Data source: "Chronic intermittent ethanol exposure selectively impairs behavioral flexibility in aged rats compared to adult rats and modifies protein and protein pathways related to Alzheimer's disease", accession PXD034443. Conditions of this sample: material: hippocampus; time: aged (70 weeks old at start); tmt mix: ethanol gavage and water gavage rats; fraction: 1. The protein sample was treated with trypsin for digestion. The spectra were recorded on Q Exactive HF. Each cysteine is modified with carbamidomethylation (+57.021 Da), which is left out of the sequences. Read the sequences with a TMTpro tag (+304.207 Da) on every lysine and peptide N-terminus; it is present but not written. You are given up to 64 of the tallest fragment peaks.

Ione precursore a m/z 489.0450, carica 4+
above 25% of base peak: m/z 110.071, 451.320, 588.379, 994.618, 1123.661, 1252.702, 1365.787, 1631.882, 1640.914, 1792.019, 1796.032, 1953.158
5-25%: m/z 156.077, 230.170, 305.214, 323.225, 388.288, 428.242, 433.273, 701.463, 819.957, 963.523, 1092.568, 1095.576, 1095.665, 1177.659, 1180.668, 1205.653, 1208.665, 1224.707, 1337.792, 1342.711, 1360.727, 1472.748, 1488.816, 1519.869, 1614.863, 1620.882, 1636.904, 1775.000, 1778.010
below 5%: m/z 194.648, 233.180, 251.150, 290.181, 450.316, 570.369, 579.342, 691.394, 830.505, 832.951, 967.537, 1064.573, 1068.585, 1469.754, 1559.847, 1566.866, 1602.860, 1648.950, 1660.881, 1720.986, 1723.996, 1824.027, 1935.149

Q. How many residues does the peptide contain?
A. Number of residues: 8.

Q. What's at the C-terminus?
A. Lysine, i.e. K.

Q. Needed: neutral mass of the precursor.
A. From (m/z − 1.00728) × 4 we get 1952.151 Da.

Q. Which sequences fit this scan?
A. QEKEELHK, probability 99%

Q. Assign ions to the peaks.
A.
110.07	imm. H
251.15	internal-LH
305.21	tag ion
433.27	b1
451.32	y1
570.37	y2-H2O
588.38	y2
691.39	internal-EKE
701.46	y3
830.51	y4
994.62	b3
1095.67	a4
1123.66	b4
1224.71	a5
1252.70	b5
1337.79	a6
1365.79	b6
1953.16	precursor

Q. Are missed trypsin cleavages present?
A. 1, located after K3.

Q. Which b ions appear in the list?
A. b1, b3, b4, b5 and b6.

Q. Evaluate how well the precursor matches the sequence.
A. Taking 489.0451 as the calculated m/z, the error equals -0.2 ppm.